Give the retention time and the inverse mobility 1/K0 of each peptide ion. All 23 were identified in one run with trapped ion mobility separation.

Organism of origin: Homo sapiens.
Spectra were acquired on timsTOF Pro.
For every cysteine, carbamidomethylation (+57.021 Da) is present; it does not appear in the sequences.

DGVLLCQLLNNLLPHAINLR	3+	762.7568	110.3	0.964
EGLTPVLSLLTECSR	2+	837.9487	90.3	1.092
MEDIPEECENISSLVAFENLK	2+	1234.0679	88.1	1.339
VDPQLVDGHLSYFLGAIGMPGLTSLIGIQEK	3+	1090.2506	108.6	1.101
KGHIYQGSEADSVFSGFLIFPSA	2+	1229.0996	93.3	1.299
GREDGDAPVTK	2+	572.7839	6.6	0.886
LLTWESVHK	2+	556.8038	40.4	0.889
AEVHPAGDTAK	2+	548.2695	0.5	0.880
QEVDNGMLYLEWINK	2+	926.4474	84.7	1.149
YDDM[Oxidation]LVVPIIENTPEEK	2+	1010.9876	75.4	1.174
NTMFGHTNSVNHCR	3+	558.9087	18.6	0.839
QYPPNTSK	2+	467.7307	10.5	0.830
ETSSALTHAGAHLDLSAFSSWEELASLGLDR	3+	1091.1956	100.2	1.150
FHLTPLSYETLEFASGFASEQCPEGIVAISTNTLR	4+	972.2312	103.2	1.191
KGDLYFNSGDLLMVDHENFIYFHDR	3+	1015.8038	80.4	1.074
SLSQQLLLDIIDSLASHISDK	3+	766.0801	110.9	0.990
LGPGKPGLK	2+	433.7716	20.4	0.835
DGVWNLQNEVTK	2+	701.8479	58.9	0.990
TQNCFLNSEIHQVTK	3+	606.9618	46.4	0.882
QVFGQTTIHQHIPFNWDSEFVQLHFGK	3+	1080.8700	80.9	1.122
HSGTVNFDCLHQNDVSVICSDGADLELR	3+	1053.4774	67.4	1.062
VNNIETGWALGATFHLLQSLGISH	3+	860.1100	108.1	0.970
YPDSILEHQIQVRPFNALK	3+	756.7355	67.0	1.012